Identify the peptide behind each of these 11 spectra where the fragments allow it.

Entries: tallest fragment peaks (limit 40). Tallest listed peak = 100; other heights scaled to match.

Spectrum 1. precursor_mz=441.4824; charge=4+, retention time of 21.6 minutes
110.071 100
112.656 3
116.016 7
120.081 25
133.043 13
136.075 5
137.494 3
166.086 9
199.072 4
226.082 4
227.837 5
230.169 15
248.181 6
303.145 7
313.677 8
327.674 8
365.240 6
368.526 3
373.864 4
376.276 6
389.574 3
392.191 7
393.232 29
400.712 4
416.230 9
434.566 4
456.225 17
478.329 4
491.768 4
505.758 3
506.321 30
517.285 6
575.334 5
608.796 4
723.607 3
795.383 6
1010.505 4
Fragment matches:
mz,ion
166.086,y1
303.145,y2
416.230,b2
517.285,b3
327.674,b4++
392.191,b5++
456.225,b6++
1010.505,b7
505.758,b7++
608.796,b9-H2O++
110.071,H immonium
120.081,F immonium
230.169,cleaved tag
Assignment: [+229.1629]-GETHEQVHSILHF
Estimated confidence: 99%
Precursor mass error: +0.2 ppm | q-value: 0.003 | Species: Homo sapiens

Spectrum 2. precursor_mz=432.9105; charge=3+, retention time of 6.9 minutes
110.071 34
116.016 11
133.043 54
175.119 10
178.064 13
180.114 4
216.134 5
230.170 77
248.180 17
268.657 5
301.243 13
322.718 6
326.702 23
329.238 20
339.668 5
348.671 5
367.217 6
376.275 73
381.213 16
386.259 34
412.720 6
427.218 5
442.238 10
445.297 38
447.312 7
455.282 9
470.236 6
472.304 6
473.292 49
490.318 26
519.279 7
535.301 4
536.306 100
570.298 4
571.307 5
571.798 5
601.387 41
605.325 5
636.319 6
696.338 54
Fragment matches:
mz,ion
376.275,y1
536.306,y2
268.657,y2++
696.338,y3
348.671,y3++
601.387,b4
381.213,b5++
519.279,y2-NH3
216.134,a3
605.325,SK[+229.1629]C[+57.0215] internal
133.043,C(cam) immonium
230.170,cleaved tag
Assignment: VGSK[+229.1629]C[+57.0215]C[+57.0215]K[+229.1629]
Estimated confidence: 70%

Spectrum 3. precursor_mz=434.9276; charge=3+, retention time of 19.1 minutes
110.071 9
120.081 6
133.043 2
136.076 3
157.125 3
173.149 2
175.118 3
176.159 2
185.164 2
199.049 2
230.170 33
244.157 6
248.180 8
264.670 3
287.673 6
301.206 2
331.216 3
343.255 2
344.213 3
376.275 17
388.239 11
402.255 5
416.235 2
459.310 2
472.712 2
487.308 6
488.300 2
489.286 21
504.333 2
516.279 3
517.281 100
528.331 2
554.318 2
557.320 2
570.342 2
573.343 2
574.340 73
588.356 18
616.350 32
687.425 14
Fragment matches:
mz,ion
376.275,y1
459.310,y2
574.340,y3
287.673,y3++
687.425,y4
344.213,y4++
331.216,b1
388.239,b2
517.281,b3
616.350,b4
489.286,a3
588.356,a4
230.170,cleaved tag
Assignment: [+229.1629]-TGEVLDT[-18.0106]K[+229.1629]
Estimated confidence: 55%
Alternatives: [+229.1629]-TGEVLD[-18.0106]TK[+229.1629] - 30%
Too few site-determining ions to place the modification firmly.
Species: Homo sapiens

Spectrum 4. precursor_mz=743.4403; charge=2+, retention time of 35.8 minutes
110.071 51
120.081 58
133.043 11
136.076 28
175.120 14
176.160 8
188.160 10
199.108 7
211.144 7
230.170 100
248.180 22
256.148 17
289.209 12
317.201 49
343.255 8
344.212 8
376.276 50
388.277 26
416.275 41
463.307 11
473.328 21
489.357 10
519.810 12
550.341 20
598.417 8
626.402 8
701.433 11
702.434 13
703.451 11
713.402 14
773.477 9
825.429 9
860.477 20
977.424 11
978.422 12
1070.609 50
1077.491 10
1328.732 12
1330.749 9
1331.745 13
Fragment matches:
mz,ion
376.276,y1
463.307,y2
550.341,y3
713.402,y4
860.477,y5
1070.609,y7
317.201,b1
416.275,b2
626.402,b4
773.477,b5
289.209,a1
388.277,a2
598.417,a4
211.144,PI internal
120.081,F immonium
136.076,Y immonium
230.170,cleaved tag
Assignment: [+229.1629]-SVPIFYSSK[+229.1629]
Estimated confidence: 99%
Precursor mass error: +1.1 ppm | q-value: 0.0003 | Species: Homo sapiens

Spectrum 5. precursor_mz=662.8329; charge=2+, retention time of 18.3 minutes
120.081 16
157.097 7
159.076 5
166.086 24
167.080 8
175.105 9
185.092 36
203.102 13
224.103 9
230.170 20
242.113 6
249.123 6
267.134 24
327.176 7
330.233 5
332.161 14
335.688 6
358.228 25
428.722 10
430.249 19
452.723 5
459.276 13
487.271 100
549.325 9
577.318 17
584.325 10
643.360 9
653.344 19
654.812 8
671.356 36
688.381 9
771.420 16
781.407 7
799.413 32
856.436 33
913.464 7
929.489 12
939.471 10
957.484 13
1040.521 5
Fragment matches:
mz,ion
166.086,y1
267.134,y2
358.228,b1
487.271,b2
584.325,b3
671.356,b4
799.413,b5
856.436,b6
957.484,b7
249.123,y2-H2O
653.344,b4-H2O
781.407,b5-H2O
939.471,b7-H2O
1040.521,b8-H2O
330.233,a1
459.276,a2
643.360,a4
771.420,a5
929.489,a7
157.097,PS-CO internal
159.076,GT internal
167.080,PS-H2O internal
185.092,PS internal
203.102,TT internal
120.081,F immonium
230.170,cleaved tag
Assignment: [+229.1629]-QEPSQGTTTF
Estimated confidence: 99%
Precursor mass error: +0.2 ppm | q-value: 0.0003 | Species: Homo sapiens

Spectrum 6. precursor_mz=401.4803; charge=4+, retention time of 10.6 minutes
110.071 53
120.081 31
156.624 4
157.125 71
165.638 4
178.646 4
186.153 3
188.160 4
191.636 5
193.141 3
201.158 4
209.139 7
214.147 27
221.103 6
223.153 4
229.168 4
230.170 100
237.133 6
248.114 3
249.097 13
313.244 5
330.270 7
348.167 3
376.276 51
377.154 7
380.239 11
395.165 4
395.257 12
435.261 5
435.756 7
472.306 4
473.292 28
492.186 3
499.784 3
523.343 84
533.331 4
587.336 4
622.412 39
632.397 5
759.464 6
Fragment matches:
mz,ion
376.276,y1
523.343,y2
622.412,y3
759.464,y4
380.239,y4++
473.292,b2
587.336,b3
435.756,y5-NH3++
499.784,y6-H2O++
330.270,a1
209.139,HV-CO internal
237.133,HV internal
377.154,EQH-H2O internal
395.165,EQH internal
110.071,H immonium
120.081,F immonium
230.170,cleaved tag
Assignment: K[+229.1629]DNEQHVFK[+229.1629]
Estimated confidence: 70%
Alternatives: [+229.1629]-KDNEQHVFK[+229.1629] - 20%
Too few site-determining ions to place the modification firmly.
Species: Homo sapiens

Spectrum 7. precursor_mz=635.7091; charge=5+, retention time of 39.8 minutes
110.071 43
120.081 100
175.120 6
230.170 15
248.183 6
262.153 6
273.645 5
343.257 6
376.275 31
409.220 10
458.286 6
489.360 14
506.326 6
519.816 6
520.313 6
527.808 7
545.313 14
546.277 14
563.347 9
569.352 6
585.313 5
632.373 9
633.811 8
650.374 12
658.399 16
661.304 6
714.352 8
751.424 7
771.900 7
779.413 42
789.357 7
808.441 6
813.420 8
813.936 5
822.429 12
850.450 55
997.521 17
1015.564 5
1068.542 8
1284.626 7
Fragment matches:
mz,ion
175.120,y1
262.153,y2
409.220,y3
546.277,y4
273.645,y4++
661.304,y5
789.357,y6
343.257,b1
458.286,b2
545.313,b3
658.399,b4
1015.564,b7
771.900,b11++
822.429,b12++
997.521,b7-H2O
813.420,b12-H2O++
110.071,H immonium
120.081,F immonium
230.170,cleaved tag
Assignment: [+229.1629]-IDSLLEN[+0.9840]DRQQTHM[+15.9949]LDVMQDHFSR
Estimated confidence: 50%
Alternatives: [+229.1629]-IDSLLEN[+0.9840]DRQQTHMLDVM[+15.9949]QDHFSR - 25%; [+229.1629]-IDSLLENDRQ[+0.9840]QTHM[+15.9949]LDVMQDHFSR - 10%; [+229.1629]-IDSLLENDRQQ[+0.9840]THM[+15.9949]LDVMQDHFSR - 5%
Too few site-determining ions to place the modification firmly.
Species: Homo sapiens

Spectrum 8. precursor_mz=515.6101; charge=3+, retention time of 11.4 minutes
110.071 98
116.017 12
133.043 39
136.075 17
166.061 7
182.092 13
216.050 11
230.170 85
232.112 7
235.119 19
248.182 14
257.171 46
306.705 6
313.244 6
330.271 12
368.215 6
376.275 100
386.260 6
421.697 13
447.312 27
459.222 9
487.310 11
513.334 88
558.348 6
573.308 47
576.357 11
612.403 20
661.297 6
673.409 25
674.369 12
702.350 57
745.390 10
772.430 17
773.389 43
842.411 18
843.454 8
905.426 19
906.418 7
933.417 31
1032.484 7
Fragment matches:
mz,ion
376.275,y1
513.334,y2
257.171,y2++
612.403,y3
306.705,y3++
772.430,y4
573.308,b2
702.350,b3
773.389,b4
933.417,b5
1032.484,b6
745.390,a4
905.426,a5
110.071,H immonium
133.043,C(cam) immonium
230.170,cleaved tag
Assignment: [+229.1629]-DK[+100.0160]EAC[+57.0215]VHK[+229.1629]
Estimated confidence: 90%
Precursor mass error: +0.9 ppm | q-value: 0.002 | Species: Homo sapiens

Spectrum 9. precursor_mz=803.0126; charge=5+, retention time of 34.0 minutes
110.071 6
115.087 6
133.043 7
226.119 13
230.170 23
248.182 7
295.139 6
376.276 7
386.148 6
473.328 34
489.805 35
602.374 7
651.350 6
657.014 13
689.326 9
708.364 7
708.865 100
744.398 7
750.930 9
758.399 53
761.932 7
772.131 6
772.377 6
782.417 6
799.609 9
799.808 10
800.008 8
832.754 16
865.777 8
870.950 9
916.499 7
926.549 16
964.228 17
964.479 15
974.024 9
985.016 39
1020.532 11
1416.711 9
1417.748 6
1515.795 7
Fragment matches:
mz,ion
376.276,y1
473.328,y2
602.374,y3
926.549,y6
750.930,y9++
985.016,y13++
657.014,y13+++
1020.532,y14++
832.754,y18+++
865.777,y19+++
489.805,b4++
651.350,b6++
1416.711,b7
708.865,b7++
1515.795,b8
758.399,b8++
870.950,b10++
799.609,precursor-NH3^5
226.119,PQ internal
386.148,PQC[+57.0215] internal
133.043,C(cam) immonium
230.170,cleaved tag
799.808,precursor-NH3^5 13C
800.008,precursor-NH3^5 13C2
Assignment: [+229.1629]-K[+229.1629]LYDYC[+57.0215]DVPQC[+57.0215]AAPSFDC[+57.0215]GK[+229.1629]PQVEPK[+229.1629] plus a sodium ion in place of a proton (+21.982 Da), site not determined
Estimated confidence: 40%

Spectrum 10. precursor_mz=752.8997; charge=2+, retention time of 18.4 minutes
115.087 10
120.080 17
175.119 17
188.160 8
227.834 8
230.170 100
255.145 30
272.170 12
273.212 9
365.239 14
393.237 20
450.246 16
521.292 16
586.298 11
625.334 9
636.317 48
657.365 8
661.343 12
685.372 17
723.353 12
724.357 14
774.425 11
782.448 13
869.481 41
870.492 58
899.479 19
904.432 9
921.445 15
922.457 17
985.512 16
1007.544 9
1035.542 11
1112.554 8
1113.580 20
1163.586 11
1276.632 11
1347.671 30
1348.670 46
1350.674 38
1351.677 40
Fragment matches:
mz,ion
175.119,y1
272.170,y2
782.448,y7
869.481,y8
1112.554,y10
393.237,b1
521.292,b2
636.317,b3
723.353,b4
921.445,b6
255.145,y2-NH3
904.432,b6-NH3
365.239,a1
230.170,cleaved tag
Assignment: [+229.1629]-YQDSPTLQAPR
Estimated confidence: 99%
Precursor mass error: -2.4 ppm | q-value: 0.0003 | Species: Homo sapiens

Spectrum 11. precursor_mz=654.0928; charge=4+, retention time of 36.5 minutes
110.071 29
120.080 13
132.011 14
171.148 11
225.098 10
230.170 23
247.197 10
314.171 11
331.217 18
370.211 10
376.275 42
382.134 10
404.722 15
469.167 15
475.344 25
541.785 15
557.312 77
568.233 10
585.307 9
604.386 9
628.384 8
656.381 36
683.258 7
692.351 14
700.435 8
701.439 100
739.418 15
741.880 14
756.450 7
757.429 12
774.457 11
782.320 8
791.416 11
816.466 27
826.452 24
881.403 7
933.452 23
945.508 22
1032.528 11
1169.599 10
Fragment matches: none made
Assignment: unidentified

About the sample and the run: The sample was prepared from Homo sapiens. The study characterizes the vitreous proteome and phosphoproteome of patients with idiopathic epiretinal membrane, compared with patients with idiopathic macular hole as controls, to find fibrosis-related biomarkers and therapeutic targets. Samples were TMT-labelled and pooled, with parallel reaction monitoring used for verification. Sample conditions: material: vitreous humor. The digesting enzyme was trypsin. Fragmentation by HCD; spectra measured on Orbitrap Exploris 480.